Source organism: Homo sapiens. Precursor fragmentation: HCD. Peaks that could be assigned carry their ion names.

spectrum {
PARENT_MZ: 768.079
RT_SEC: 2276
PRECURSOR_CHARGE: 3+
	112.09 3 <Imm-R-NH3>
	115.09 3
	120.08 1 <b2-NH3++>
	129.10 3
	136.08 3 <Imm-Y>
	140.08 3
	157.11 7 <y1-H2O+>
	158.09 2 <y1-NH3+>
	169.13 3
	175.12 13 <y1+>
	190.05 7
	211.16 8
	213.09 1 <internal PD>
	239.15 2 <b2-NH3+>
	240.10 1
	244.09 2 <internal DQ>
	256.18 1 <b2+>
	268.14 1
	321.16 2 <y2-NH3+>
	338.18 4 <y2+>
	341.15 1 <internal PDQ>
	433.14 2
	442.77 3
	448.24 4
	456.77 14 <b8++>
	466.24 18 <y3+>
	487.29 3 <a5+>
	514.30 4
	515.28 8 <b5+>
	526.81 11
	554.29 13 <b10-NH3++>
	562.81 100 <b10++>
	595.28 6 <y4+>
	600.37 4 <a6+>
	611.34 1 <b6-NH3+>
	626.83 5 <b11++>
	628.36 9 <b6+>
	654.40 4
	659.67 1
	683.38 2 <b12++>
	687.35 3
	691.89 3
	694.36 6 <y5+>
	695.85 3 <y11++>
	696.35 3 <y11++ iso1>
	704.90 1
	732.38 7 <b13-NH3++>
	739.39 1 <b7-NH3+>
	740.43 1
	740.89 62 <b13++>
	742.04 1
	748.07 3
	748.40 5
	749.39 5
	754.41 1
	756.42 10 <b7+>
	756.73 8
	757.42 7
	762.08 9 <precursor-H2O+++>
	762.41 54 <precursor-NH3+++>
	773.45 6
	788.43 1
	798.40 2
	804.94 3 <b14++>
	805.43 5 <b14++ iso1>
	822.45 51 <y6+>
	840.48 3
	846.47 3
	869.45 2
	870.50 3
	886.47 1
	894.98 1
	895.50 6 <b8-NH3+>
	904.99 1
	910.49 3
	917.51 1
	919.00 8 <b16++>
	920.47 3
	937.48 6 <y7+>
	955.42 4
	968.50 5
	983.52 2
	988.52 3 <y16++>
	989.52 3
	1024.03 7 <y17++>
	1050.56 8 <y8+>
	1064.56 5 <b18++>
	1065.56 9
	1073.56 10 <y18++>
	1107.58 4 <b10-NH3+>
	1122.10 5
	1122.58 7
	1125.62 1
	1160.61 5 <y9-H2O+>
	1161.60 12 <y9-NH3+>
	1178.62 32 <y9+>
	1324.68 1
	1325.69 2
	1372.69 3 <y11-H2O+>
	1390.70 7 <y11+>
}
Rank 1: RVAGMLQRPDQLDKVEQYR
Probability correct: 99%
PTMs: none; Molecular formula: C98H164N32O30S; Explained intensity: 77%; Protein match: Exocyst complex component 3 (EXOC3, O60645); Position in protein: 15-33